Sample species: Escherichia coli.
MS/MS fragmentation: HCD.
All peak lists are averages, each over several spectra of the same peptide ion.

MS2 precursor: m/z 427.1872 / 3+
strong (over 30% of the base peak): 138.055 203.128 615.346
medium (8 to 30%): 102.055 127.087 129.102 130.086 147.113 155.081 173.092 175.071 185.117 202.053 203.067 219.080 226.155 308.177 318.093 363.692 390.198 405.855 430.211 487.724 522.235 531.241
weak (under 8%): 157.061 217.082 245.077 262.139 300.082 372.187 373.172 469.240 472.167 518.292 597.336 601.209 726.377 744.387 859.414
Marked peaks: y1 147.11, y2 262.14, y3 390.20, y4 518.29, y5 615.35, y5++ 308.18, y6 744.39, y7 859.41, y7++ 430.21, y8++ 487.72, y9++ 531.24, b2 219.08, y1-H2O 129.10, y1-NH3 130.09, y3-H2O 372.19, y3-NH3 373.17, y5-H2O 597.34, y6-H2O 726.38, y6-H2O++ 363.69, y9-H2O++ 522.24, b2-CH4SO 155.08, b5-CH4SO 472.17, b6-CH4SO 601.21, p-CH4SO+++ 405.86, int. SD-CO 175.07, int. SD 203.07, int. DE-CO 217.08, int. PK 226.16, int. DE 245.08, int. SDD-H2O 300.08, int. SDD 318.09, int. PKQD 469.24, Imm-E 102.06
Sequence: AM(+15.99)SDDEPKQDK
Estimated probability: 0.99
Modifications: oxidation on M2
Calculated monoisotopic mass: 1278.5398 Da
Explained intensity: 67%
Protein's organism: Escherichia coli
Order not fixed by the main ion series: A1-M2